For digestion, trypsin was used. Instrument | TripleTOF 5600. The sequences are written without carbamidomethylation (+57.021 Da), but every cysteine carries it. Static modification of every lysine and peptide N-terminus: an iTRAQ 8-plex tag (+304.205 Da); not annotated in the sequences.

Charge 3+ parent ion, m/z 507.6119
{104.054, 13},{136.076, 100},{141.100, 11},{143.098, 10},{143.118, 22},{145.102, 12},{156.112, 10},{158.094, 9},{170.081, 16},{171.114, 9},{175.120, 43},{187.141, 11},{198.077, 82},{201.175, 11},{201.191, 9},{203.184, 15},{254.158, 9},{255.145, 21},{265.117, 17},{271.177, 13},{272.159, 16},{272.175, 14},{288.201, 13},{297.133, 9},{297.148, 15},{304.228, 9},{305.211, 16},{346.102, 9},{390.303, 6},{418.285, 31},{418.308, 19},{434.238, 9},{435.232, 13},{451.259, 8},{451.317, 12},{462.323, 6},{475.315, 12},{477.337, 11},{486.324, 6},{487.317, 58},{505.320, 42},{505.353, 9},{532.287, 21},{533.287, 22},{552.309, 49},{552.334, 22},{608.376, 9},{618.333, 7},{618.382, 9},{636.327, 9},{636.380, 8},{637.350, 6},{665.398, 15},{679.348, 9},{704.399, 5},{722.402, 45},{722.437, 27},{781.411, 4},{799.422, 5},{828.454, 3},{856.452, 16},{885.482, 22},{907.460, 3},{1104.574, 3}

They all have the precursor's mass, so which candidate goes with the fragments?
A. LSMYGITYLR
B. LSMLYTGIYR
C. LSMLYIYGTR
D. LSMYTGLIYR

LSMYGITYLR, labeled A.

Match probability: 0.99
Identified fragments: 104.054 -> imm M, 136.076 -> imm Y, 143.118 -> internal GI-28, 158.094 -> y1-17, 171.114 -> internal GI, 175.120 -> y1, 265.117 -> internal TY, 271.177 -> y2-17, 272.159 -> internal GIT, 288.201 -> y2, 305.211 -> tag ion, 390.303 -> a1, 434.238 -> y3-17, 451.259 -> y3, 477.337 -> a2, 487.317 -> b2-18, 505.320 -> b2, 552.309 -> y4, 608.376 -> a3, 636.380 -> b3, 665.398 -> y5, 704.399 -> y6-18, 722.402 -> y6, 781.411 -> b4-18, 799.422 -> b4, 828.454 -> a5, 856.452 -> b5, 885.482 -> y7